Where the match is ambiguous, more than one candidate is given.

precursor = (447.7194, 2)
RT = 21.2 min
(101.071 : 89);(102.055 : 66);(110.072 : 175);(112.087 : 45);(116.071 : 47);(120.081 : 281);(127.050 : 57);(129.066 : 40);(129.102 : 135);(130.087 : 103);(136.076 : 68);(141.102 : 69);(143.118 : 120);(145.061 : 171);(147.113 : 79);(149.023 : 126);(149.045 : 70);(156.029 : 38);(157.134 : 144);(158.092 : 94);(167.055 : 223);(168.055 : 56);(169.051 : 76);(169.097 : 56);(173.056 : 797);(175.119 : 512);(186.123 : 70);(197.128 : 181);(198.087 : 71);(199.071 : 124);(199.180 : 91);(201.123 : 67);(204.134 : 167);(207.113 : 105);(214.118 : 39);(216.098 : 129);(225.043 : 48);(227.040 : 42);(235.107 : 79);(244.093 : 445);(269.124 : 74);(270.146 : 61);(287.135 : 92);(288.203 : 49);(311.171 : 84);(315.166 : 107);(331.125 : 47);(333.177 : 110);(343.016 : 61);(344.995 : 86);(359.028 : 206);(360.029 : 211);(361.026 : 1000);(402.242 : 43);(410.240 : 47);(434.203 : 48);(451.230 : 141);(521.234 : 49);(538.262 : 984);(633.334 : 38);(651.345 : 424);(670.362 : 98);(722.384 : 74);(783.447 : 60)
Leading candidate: DGAISFER
Confidence: confident, 99%
Modifications: none
Monoisotopic mass: 893.4243 Da
Mass error: -0.1 ppm
Backbone bonds with an ion: 5 of 7
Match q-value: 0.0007
Observed mass: 893.424 Da
Interpreted peaks:
| m/z | ion |
|---|---|
| 175.12 | y1 |
| 451.23 | y3 |
| 538.26 | y4 |
| 651.35 | y5 |
| 722.38 | y6 |
| 173.06 | b2 |
| 244.09 | b3 |
| 158.09 | y1-NH3 |
| 287.14 | y2-NH3 |
| 434.20 | y3-NH3 |
| 521.23 | y4-NH3 |
| 633.33 | y5-H2O |
| 145.06 | a2 |
| 216.10 | a3 |
| 101.07 | int. GA-CO |
| 129.07 | int. GA |
| 201.12 | int. IS |
| 207.11 | int. SF-CO |
| 235.11 | int. SF |
| 102.06 | immonium E |
| 112.09 | immonium R-NH3 |
| 120.08 | immonium F |

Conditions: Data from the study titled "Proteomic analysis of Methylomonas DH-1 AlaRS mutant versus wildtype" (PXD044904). Origin (species): Methylomonas sp. Sample details: strain: DH-1; material: cells; medium: nitrate mineral salts medium with 20% methane. Digestion: trypsin. The mass spectrometer used was Q Exactive Plus, with HCD as the fragmentation method.